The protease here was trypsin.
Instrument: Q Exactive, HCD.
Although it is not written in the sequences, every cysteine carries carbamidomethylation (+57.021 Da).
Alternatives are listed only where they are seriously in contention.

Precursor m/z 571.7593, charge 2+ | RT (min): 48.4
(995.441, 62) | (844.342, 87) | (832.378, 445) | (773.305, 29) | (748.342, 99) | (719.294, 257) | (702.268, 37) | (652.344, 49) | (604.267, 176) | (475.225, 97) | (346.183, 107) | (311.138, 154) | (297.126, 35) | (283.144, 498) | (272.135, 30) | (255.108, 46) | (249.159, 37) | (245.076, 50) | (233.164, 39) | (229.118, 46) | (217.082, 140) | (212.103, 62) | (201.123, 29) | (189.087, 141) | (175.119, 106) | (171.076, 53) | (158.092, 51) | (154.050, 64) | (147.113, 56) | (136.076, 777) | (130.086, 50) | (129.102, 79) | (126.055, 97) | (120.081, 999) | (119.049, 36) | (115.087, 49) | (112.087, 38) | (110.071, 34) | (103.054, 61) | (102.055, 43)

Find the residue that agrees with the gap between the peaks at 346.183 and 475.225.
The difference is 129.042, which corresponds to glutamate (E), residue mass 129.043.

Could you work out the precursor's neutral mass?
In daltons, 1141.504, from (m/z − 1.00728) × 2.

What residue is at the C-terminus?
Arginine, i.e. R.

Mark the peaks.
y1: 175.119
y3: 346.183
y4: 475.225
y5: 604.267
y6: 719.294
y7: 832.378
y8: 995.441
b2: 311.138
y1-NH3: 158.092
y2-NH3: 272.135
y6-NH3: 702.268
a2: 283.144
internal LD-CO: 201.123
internal DE-CO: 217.082
internal LD: 229.118
internal DE: 245.076
imm(E): 102.055
imm(R-NH3): 112.087
imm(F): 120.081
imm(Y): 136.076

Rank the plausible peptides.
FYLDEEGNR, 99%

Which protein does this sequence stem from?
Nucleolar protein 10 (bma-nola-3, A0A0K0J072), residues 5 to 13.

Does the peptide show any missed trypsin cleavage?
It has none.

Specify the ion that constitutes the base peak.
At m/z 120.081: imm(F), corresponding to the immonium ion of phenylalanine.